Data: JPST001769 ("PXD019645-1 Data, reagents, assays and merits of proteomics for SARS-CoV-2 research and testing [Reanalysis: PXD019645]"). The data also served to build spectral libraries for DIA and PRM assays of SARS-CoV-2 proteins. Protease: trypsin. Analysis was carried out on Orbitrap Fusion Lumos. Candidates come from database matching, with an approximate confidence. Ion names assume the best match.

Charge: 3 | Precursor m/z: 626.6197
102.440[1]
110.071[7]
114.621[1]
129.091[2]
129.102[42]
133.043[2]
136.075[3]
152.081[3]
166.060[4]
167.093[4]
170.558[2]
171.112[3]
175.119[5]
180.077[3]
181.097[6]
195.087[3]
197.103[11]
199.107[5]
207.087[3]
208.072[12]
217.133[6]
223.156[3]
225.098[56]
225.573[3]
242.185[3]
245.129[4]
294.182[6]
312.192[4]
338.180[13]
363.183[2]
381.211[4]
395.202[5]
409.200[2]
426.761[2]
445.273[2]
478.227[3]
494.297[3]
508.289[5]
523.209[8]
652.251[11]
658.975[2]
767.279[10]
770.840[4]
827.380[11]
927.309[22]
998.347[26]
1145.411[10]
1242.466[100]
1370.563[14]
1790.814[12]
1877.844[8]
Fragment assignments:
* 110.071 = imm(H)
* 133.043 = imm(C(cam))
* 171.112 = LG internal
* 175.119 = y1
* 197.103 = a2
* 207.087 = b2-H2O
* 217.133 = PF-CO internal
* 225.098 = b2
* 242.185 = LK internal
* 245.129 = PF internal
* 338.180 = b3
* 363.183 = y3
* 395.202 = b4
* 508.289 = b5
* 523.209 = y4
* 652.251 = y5
* 767.279 = y6
* 770.840 = y13^2+
* 827.380 = y14^2+
* 927.309 = y7
* 998.347 = y8
* 1145.411 = y9
* 1242.466 = y10
* 1370.563 = y11
* 1790.814 = y15
* 1877.844 = prec
Matches:
1. SHLGLKPFAC[Carbamidomethyl]DEC[Carbamidomethyl]GMR [99%]
Elemental formula: C78H124N24O24S3
Theoretical neutral mass: 1876.8382 Da
Mass error: -0.5 ppm
Intensity explained: 74%
Cleavages seen: 14 of 15
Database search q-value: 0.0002
Observed mass: 1876.837 Da